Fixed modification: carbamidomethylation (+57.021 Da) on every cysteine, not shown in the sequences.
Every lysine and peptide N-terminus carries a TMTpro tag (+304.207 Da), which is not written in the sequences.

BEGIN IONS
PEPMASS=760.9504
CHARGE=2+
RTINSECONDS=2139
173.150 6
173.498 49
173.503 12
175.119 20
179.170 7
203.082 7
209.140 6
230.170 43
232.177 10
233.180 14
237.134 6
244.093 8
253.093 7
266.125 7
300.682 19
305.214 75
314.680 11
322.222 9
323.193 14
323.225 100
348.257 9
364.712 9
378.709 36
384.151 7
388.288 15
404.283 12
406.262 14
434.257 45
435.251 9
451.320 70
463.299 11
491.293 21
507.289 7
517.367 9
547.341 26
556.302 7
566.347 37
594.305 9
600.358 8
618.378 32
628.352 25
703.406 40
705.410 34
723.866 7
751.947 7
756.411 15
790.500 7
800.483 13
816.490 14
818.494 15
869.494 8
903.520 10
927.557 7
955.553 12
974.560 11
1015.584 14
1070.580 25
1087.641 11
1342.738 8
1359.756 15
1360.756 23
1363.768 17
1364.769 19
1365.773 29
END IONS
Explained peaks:
ion	m/z
cleaved tag	305.21
a1	406.26
b1	434.26
y1	451.32
b2	547.34
y2	566.35
b3	618.38
y3	703.41
b4	705.41
precursor-H2O++	751.95
a5	790.50
b5-H2O	800.48
y4	816.49
b5	818.49
y5	903.52
a6	927.56
b6	955.55
y6	974.56
b7	1070.58
y7	1087.64
Candidate: ELASLHDK
Probability: 99%
Modifications: only the fixed ones
Formula: C55[13C]14H115N13[15N]4O20
Calculated monoisotopic mass: 1519.8855 Da
Mass error: +0.5 ppm
Intensity explained: 42%
Backbone bonds with an ion: 7 of 7
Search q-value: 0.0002
Order not fixed by the main ion series: none

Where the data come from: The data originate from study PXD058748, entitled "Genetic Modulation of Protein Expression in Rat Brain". The origin of the sample is Rattus norvegicus. Sample details: material: whole brain. Cleaved with trypsin. Mass spectrometer Orbitrap Fusion, fragmentation HCD.